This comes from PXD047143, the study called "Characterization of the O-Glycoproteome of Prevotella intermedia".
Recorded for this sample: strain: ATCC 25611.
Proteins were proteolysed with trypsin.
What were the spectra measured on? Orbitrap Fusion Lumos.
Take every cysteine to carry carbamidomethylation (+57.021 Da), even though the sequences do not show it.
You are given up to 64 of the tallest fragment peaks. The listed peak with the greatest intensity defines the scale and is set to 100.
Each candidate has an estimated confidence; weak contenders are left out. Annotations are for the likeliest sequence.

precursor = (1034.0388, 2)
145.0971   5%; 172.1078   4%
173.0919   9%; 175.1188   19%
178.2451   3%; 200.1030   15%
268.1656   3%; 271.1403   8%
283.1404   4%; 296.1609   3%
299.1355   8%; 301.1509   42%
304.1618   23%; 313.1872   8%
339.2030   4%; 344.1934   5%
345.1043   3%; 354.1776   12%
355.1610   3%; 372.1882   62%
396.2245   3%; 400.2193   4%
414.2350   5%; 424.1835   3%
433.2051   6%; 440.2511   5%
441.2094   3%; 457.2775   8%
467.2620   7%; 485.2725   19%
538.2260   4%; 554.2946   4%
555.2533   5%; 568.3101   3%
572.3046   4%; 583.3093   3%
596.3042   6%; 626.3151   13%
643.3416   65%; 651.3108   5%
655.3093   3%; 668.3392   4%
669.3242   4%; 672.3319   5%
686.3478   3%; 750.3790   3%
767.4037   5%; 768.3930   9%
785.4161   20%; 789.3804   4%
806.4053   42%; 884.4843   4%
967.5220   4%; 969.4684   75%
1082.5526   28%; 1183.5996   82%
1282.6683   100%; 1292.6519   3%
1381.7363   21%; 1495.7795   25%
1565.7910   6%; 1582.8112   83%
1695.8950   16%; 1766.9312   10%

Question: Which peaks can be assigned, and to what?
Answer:
y(10): 1282.6683
y(13): 1582.8112
y(9): 1183.5996
y(7): 969.4684
y(5): 643.3416
b(4): 372.1882
b(3): 301.1509
y(6): 806.4053
y(8): 1082.5526
y(12): 1495.7795
y(2): 304.1618
y(11): 1381.7363
b(8): 785.4161
b(5): 485.2725
y(1): 175.1188
y(14): 1695.8950
AQ internal: 200.1030
y(5)-NH3: 626.3151
b(4)-H2O: 354.1776
y(15): 1766.9312
b(2): 173.0919
b(8)-NH3: 768.3930
QAI internal: 313.1872
a(5): 457.2775
AQA internal: 271.1403
b(5)-H2O: 467.2620
y(13)-NH3: 1565.7910
y(3): 433.2051
b(8)-H2O: 767.4037
ISNV internal: 414.2350
a(2): 145.0971
a(4): 344.1934
b(6)-H2O: 554.2946
QAIS internal: 400.2193
y(6)-NH3: 789.3804
b(10)-H2O: 967.5220
b(9): 884.4843
b(3)-H2O: 283.1404
b(7)-NH3: 669.3242
b(6): 572.3046
b(7)-H2O: 668.3392
AQ-CO internal: 172.1078
b(7): 686.3478
YYP internal: 424.1835
b(4)-NH3: 355.1610

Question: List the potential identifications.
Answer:
1. TAQAISNVVTIYYPIEER 99%

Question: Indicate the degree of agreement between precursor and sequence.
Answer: Against the calculated m/z of 1034.0415, the error is -2.6 ppm.

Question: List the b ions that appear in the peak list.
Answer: b2, b3, b4, b5, b6, b7, b8 and b9.